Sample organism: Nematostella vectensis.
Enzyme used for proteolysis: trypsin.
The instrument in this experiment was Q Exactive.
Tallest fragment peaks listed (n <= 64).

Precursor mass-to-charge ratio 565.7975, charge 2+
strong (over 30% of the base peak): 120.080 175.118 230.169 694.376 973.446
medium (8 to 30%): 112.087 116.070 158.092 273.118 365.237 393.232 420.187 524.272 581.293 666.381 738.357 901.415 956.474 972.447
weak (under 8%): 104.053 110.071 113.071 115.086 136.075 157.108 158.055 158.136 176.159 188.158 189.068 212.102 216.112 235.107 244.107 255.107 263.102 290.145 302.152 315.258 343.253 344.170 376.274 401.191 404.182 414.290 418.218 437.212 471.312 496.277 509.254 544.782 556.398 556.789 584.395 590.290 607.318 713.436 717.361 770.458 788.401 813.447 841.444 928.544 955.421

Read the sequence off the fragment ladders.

At charge 2+, a precursor m/z of 565.7975 gives a neutral mass of 1129.580 Da.

The y ladder begins at 19.018 (water plus a proton) and is read from the C-terminus:
y1 175.118: +156.100 = R
y2 290.145: +115.027 = D
y3 437.212: +147.067 = F
y5 607.318: +170.106 = a gap consistent with A + V, or G + L/I
y6 738.357: +131.039 = M
Mass difference, last y ion to MH+: 392.23 = Y with the terminal +229.16

b ladder, starting at 1.007 for a proton, read from the N-terminus:
b1 393.232: +392.225 = Y with the terminal +229.16
b2 524.272: +131.040 = M
b3 581.293: +57.021 = G
b4 694.376: +113.083 = L/I
b5 841.444: +147.068 = F
b6 956.474: +115.030 = D
Gap between the last b ion and the whole peptide (MH+, less water): 156.10 = R

Match = [TMT6plex]-YMGLFDR, mass (calc.) = 1129.579 Da. The mass differences alone cannot distinguish L from I.

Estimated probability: 0.99
Assignments:
* 104.053 = immonium M
* 112.087 = immonium R-NH3
* 120.080 = immonium F
* 136.075 = immonium Y
* 157.108 = y1-H2O
* 158.092 = y1-NH3
* 175.118 = y1
* 189.068 = int MG
* 230.169 = whole tag
* 235.107 = int FD-CO
* 263.102 = int FD
* 273.118 = y2-NH3
* 290.145 = y2
* 302.152 = int MGL
* 365.237 = a1
* 393.232 = b1
* 420.187 = y3-NH3
* 437.212 = y3
* 496.277 = a2
* 524.272 = b2
* 556.789 = precursor-H2O^2+
* 581.293 = b3
* 590.290 = y5-NH3
* 607.318 = y5
* 666.381 = a4
* 694.376 = b4
* 738.357 = y6
* 813.447 = a5
* 841.444 = b5
* 956.474 = b6